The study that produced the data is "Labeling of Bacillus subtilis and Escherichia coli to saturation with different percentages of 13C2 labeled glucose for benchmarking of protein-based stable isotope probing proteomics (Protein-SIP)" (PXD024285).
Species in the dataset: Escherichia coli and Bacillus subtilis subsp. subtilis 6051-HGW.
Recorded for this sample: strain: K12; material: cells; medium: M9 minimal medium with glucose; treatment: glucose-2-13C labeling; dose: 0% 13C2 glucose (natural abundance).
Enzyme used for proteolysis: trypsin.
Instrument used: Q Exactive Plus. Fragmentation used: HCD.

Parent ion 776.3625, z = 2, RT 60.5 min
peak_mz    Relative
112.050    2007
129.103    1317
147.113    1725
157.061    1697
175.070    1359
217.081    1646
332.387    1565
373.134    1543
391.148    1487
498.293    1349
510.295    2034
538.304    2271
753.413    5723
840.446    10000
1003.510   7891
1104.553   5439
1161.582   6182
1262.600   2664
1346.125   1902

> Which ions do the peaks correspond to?
* 147.113 = y1 +K
* 510.295 = y4 +YTV
* 753.413 = y7 +GSV
* 840.446 = y8 +S
* 1003.510 = y9 +Y
* 1104.553 = y10 +T
* 1161.582 = y11 +G
* 175.070 = b2 +SS
* 391.148 = b4 +DT
* 129.103 = y1-H2O
* 157.061 = b2-H2O
* 373.134 = b4-H2O
* 217.081 = int. DT

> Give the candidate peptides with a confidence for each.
{"SSDTGTYSGSVYTVK": 0.99}

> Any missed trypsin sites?
The peptide contains none.

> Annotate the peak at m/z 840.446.
Peak m/z 840.446 -> y8: the last 8 residues (SGSVYTVK), charge 1+.

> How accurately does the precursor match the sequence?
Referenced to the computed m/z of 776.3623, the error is +0.3 ppm.